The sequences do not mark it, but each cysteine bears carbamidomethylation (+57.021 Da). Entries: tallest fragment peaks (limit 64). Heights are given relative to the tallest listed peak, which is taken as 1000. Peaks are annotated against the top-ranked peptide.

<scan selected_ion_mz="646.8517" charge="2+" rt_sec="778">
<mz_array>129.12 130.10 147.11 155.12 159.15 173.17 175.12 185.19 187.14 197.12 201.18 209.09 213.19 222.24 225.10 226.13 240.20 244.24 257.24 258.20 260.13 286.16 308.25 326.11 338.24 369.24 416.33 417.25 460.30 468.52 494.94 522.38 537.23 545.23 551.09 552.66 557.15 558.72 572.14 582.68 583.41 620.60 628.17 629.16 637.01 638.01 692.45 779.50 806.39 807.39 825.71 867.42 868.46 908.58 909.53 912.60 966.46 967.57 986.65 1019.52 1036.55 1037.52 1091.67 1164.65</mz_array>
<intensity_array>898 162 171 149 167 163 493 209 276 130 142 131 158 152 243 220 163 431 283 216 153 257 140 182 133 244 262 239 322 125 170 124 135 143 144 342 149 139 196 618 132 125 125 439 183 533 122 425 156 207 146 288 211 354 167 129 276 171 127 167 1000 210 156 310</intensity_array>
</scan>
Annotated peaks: y_1 +R (175.12) | y_3 +IQ (416.33) | y_4 +E (545.23) | y_5 +F (692.45) | y_6 +S (779.50) | y_7 +E (908.58) | y_8 +Q (1036.55) | y_9 +K (1164.65) | y_9^2+ (582.68) | b_2 +KK (257.24) | y_2-NH3 (286.16) | y_8-NH3 (1019.52) | b_2-NH3 (240.20) | b_5-H2O (583.41) | prec-H2O^2+ (638.01) | y_7 M+1 (909.53) | y_8 M+1 (1037.52)
Interpretation: KKQESFEIQR
How sure: 99%
Share of listed intensity explained: 37%; Bonds covered: 8 of 9; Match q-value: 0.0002; Precursor neutral mass: 1291.689 Da

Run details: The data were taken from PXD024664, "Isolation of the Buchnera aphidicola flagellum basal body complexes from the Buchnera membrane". The biological material was derived from Buchnera aphidicola str. APS (Acyrthosiphon pisum). Tests a procedure to isolate flagellum basal body complexes from the membrane of the aphid endosymbiont Buchnera aphidicola. Samples were taken at five successive purification steps (lysate, pH 10, first spin, third spin, final pellet) and analysed by proteomics to follow the enrichment of flagellum-related proteins. Experimental condition: strain: APS (symbiont of Acyrthosiphon pisum); material: Buchnera cells isolated from pea aphids; host: Acyrthosiphon pisum line LSR1, 4th instar. enzyme=trypsin. What were the spectra measured on? Orbitrap Fusion. Low-resolution MS/MS; allow 0.5 m/z on fragment masses.